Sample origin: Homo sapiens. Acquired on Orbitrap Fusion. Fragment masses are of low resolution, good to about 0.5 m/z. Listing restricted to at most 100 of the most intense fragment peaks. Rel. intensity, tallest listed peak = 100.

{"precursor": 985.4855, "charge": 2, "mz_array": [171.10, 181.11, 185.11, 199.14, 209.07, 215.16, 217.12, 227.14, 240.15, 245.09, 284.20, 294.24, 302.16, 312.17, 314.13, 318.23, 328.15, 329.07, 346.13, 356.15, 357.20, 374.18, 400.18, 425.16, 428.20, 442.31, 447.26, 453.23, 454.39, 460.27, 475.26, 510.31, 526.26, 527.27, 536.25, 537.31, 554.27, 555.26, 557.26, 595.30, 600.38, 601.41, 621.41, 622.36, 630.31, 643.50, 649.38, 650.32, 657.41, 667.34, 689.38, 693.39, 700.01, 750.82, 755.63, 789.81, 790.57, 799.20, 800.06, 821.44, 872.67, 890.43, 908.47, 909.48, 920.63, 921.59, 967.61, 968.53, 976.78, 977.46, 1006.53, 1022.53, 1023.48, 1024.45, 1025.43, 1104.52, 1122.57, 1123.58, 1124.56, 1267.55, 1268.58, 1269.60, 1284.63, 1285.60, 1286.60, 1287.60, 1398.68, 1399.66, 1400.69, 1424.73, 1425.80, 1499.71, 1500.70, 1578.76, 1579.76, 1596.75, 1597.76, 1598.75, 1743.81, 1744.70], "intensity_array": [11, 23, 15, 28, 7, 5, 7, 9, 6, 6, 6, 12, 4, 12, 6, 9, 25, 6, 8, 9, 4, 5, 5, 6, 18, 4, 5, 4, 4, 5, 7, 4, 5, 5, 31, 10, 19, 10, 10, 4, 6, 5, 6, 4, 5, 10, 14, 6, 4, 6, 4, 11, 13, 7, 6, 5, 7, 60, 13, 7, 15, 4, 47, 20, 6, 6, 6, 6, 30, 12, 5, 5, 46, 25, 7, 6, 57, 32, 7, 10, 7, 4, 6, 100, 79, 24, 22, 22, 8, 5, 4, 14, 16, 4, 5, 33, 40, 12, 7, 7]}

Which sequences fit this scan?
- EPFPTIYVDSQK(+8)ENER(+10) | 99%

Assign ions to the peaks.
y1 (185.11) | y2 (314.13) | y3 (428.20) | y4 (557.26) | y5 (693.39) | y6 (821.44) | y7 (908.47) | y8 (1023.48) | y9 (1122.57) | y10 (1285.60) | y10++ (643.50) | y11 (1398.68) | y11++ (700.01) | y12 (1499.71) | y13 (1596.75) | y13++ (799.20) | y14 (1743.81) | y14++ (872.67) | b2 (227.14) | b3 (374.18) | y7-H2O (890.43) | y8-NH3 (1006.53) | y9-H2O (1104.52) | y10-H2O (1267.55) | y13-H2O (1578.76) | y13-NH3 (1579.76) | b2-H2O (209.07) | b3-H2O (356.15) | b4-H2O (453.23) | b5-H2O (554.27) | b6-H2O (667.34) | a2 (199.14) | a3 (346.13) | a6 (657.41) | parent-H2O++ (976.78) | parent-NH3++ (977.46) | y7 13C (909.48) | y8 13C (1024.45) | y9 13C (1123.58) | y10 13C (1286.60) | y11 13C (1399.66) | y12 13C (1500.70) | y13 13C (1597.76) | y14 13C (1744.70)

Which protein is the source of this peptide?
Asparagine--tRNA ligase, cytoplasmic (NARS1, O43776), residues 39 to 54.

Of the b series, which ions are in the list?
b2 and b3.